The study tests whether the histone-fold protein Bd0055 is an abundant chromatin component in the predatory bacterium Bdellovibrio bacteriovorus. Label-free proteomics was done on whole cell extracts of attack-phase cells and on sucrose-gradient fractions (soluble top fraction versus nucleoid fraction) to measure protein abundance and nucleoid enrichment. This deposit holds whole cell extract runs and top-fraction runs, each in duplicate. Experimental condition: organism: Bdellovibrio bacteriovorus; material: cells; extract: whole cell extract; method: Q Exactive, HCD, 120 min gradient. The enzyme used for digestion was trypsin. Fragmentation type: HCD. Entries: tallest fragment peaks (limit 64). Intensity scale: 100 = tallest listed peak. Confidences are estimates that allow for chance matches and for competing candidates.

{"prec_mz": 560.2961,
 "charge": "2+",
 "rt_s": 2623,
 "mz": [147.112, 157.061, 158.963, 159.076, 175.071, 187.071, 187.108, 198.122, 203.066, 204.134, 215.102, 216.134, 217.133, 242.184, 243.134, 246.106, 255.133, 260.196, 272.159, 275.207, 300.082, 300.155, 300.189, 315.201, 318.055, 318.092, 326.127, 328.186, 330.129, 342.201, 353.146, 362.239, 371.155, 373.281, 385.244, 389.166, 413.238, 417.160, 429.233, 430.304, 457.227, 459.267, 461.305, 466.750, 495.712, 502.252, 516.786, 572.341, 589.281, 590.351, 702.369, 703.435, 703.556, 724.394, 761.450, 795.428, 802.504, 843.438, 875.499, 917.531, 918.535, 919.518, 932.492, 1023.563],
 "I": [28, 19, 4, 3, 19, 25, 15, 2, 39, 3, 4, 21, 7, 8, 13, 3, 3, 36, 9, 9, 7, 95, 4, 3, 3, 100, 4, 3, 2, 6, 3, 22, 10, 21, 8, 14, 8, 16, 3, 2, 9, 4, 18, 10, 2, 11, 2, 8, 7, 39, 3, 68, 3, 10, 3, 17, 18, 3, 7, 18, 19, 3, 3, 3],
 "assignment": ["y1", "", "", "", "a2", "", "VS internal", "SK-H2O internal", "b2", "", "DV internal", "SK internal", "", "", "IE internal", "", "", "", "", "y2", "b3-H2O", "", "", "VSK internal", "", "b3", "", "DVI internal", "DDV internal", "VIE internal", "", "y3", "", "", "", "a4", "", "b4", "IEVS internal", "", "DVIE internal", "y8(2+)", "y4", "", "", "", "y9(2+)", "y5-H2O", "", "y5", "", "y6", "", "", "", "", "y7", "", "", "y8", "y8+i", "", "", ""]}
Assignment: SDDVIEVSKK, high, 99%
Mods: none
Theoretical neutral mass: 1118.5819 Da
Error: -3.8 ppm
Bond coverage: 9 of 9
Measured neutral mass: 1118.578 Da